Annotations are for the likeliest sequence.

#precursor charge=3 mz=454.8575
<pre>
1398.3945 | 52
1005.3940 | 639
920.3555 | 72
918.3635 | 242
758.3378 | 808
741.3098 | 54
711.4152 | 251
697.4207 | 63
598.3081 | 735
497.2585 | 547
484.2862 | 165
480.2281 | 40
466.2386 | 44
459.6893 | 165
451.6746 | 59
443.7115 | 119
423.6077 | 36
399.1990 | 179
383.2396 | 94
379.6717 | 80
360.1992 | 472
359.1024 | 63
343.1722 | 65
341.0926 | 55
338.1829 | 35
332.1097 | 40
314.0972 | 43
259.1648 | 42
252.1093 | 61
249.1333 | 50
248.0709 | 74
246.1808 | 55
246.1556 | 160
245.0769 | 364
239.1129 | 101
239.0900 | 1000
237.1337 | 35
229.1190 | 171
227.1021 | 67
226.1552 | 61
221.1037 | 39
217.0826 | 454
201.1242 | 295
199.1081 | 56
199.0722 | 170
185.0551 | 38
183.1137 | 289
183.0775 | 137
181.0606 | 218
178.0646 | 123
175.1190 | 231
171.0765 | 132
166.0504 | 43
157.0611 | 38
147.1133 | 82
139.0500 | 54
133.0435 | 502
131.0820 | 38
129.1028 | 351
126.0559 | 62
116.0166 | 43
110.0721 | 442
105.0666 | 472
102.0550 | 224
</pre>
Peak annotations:
y6 758.3378
y5 598.3081
y8 1005.3940
y4 497.2585
imm(C(cam)) 133.0435
y3 360.1992
int(ES) 217.0826
imm(H) 110.0721
int(DE) 245.0769
a2 201.1242
y7 918.3635
y1 175.1190
imm(E) 102.0550
b2 229.1190
int(ES-H2O) 199.0722
y7 2+ 459.6893
y2 246.1556
int(TH) 239.1129
y6 2+ 379.6717
int(SC(cam)) 248.0709
y3-NH3 343.1722
int(HN) 252.1093
y6-NH3 741.3098
y4 2+ 249.1333
int(DES-H2O) 314.0972
y4-NH3 480.2281
int(DES) 332.1097
int(TH-H2O) 221.1037
Top hit: LDESC(cam)C(cam)THNAR (very strong)
Calculated monoisotopic mass: 1361.5452 Da | Error: +4.0 ppm | Share of listed intensity explained: 61% | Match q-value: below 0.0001 | Neutral mass: 1361.551 Da

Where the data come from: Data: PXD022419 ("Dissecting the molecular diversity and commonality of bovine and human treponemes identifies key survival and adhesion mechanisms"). Digestion enzyme: trypsin. Acquired on Q Exactive.